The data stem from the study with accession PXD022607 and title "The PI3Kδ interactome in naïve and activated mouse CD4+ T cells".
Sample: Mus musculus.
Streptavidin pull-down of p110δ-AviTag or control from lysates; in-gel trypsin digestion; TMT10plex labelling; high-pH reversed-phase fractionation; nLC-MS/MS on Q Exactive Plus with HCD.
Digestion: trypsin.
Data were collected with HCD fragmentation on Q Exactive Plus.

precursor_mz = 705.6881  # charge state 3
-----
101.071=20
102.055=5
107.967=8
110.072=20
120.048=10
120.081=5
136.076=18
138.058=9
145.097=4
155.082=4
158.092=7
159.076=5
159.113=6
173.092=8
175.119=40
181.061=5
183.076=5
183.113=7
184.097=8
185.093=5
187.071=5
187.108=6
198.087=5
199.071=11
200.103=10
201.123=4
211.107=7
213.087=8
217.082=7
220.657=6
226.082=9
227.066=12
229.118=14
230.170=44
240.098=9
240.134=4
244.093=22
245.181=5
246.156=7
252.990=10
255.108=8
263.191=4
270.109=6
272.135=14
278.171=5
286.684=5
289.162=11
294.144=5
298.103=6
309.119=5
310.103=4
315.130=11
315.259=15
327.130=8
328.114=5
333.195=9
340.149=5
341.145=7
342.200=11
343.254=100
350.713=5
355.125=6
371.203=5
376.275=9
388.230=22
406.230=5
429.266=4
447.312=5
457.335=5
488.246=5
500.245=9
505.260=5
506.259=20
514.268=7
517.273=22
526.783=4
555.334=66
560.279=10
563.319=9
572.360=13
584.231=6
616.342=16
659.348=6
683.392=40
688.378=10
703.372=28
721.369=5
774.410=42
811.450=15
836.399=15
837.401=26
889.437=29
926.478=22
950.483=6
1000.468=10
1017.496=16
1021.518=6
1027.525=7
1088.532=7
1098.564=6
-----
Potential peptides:
#1 (+229.16)-LPDQQDTAQDASVEVNR [confident, 99%]
Modified residues: a TMT 6/10/11-plex tag on the N-terminus
Precursor mass error: -0.9 ppm
Intensity explained: 64%
Bond coverage: 15 of 16
Protein: Golgin subfamily A member 3 (Golga3, P55937)
Organism: Mus musculus
Residues the ladder does not order: P2-D3
Peak identities: b(1) (343.254), b(3) (555.334), whole tag (230.170), y(7) (774.410), y(1) (175.119), b(4) (683.392), y(8) (889.437), y(6) (703.372), y(3) (388.230), internal DQ (244.093), b(6) (926.478), y(4) (517.273), imm Q (101.071), y(5) (616.342), y(9) (1017.496), a(1) (315.259), b(5) (811.450), internal VE (229.118), y(2)-NH3 (272.135), y(2) (289.162), internal DT-H2O (199.071), internal AQD (315.130), y(9)-NH3 (1000.468), internal AQ (200.103), y(4)-NH3 (500.245), internal PD (213.087), internal TA (173.092), y(1)-NH3 (158.092), internal DT (217.082), b(7) (1027.525), internal VE-H2O (211.107), y(10) (1088.532), internal PDQ (341.145), internal PDQQD (584.231), b(8) (1098.564), internal SV-CO (159.113), internal SV (187.108), imm E (102.055), internal PD-CO (185.093), internal AS (159.076), internal DA (187.071), y(3)-NH3 (371.203), internal TA-CO (145.097), internal TA-H2O (155.082), internal VE-CO (201.123)